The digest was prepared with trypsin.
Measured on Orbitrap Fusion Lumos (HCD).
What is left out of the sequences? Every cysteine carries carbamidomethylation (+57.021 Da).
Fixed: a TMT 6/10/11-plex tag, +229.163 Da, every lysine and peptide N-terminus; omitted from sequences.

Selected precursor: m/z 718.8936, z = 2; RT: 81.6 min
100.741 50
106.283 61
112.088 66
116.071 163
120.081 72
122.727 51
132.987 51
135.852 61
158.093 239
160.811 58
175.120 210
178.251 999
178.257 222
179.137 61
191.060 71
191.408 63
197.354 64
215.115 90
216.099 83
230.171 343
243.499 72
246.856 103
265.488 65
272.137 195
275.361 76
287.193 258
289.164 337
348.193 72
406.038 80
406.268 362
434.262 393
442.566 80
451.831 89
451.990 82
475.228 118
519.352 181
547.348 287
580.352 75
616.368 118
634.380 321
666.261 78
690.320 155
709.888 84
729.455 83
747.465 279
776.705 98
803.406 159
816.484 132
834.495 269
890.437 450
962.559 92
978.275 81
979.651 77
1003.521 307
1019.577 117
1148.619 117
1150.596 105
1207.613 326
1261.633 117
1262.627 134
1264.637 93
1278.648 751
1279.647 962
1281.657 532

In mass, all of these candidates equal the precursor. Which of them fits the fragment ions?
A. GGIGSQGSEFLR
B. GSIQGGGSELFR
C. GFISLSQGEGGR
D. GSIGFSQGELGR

GFISLSQGEGGR, choice C. b and y ion matches: 3 for A, 3 for B, 17 for C and 3 for D.

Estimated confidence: confident
Matched peaks:
112.088	immonium R-NH3
120.081	immonium F
158.093	y(1)-NH3
175.120	y(1)
215.115	y(2)-NH3
216.099	int SQ
230.171	whole tag
272.137	y(3)-NH3
287.193	b(1)
289.164	y(3)
348.193	int FIS
406.268	a(2)
434.262	b(2)
475.228	y(5)
519.352	a(3)
547.348	b(3)
616.368	b(4)-H2O
634.380	b(4)
690.320	y(7)
709.888	precursor-H2O(2+)
729.455	b(5)-H2O
747.465	b(5)
803.406	y(8)
816.484	b(6)-H2O
834.495	b(6)
890.437	y(9)
962.559	b(7)
1003.521	y(10)
1019.577	b(8)
1148.619	b(9)
1150.596	y(11)